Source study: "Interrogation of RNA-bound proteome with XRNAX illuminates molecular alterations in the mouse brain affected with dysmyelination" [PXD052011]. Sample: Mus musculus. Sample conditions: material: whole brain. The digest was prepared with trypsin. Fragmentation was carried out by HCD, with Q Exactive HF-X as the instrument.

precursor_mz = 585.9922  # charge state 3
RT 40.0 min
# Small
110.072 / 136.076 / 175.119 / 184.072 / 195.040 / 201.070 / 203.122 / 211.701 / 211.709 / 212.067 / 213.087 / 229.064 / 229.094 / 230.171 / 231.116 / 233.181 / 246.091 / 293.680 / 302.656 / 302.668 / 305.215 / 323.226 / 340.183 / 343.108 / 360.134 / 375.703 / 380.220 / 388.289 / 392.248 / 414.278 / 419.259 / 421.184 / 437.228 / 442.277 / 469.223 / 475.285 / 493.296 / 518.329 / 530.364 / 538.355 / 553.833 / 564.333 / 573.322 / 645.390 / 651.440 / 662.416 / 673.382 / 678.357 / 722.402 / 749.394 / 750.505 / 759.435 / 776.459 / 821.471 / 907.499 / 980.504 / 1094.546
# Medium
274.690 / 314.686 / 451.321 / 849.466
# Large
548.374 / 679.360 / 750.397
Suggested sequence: (+304.21)-STADAVMNNPK(+304.21)
Assignment confidence: 99%
Mods: a TMTpro tag on the N-terminus and a TMTpro tag on K11 | Calculated mass: 1754.9482 Da | Share of listed intensity explained: 69% | Cleavages seen: 10 of 10 | Species: Bos taurus | Precursor neutral mass: 1754.955 Da | Stretches of unproven order: none
Ion assignments: int. VM-CO 203.122 | int. NN 229.094 | int. VM 231.116 | int. MN 246.091 | y2²⁺ 274.690 | tag ion 305.215 | int. MNN 360.134 | y4-NH3²⁺ 380.220 | b1 392.248 | y1 451.321 | b2-H2O 475.285 | b2 493.296 | y2-H2O 530.364 | y2 548.374 | b3 564.333 | y3-NH3 645.390 | y3 662.416 | b4 679.360 | a5 722.402 | b5 750.397 | y4-NH3 759.435 | y4 776.459 | a6 821.471 | b6 849.466 | y5 907.499 | b7 980.504 | b8 1094.546